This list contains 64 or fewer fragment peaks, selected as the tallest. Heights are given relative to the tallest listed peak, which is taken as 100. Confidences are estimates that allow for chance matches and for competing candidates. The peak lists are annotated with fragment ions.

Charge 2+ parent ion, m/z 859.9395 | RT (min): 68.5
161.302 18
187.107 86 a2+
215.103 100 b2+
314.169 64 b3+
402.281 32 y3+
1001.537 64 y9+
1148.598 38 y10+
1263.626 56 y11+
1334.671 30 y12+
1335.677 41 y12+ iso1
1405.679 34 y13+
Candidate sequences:
  DVVAADFGQEVADKVR (prob. 90%)
Modified residues: none | Molecular formula: C74H119N21O26 | Share of listed intensity explained: 97% | Backbone bonds with an ion: 7 of 15 | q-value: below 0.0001 | Protein: Triosephosphate isomerase (tpiA, Q04JH4) | Location: 193-208 | Protein's organism: Streptococcus pneumoniae | Order not shown by the fragments: D1-V2, G8-D13, K14-R16

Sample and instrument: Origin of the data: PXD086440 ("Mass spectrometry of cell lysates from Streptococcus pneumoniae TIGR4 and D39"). Species listed for the study: Streptococcus pneumoniae TIGR4 and Streptococcus pneumoniae D39. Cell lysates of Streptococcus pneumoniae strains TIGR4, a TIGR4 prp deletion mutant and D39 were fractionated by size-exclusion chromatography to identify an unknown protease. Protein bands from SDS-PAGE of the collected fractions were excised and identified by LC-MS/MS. enzyme=trypsin. The data come from Q Exactive HF.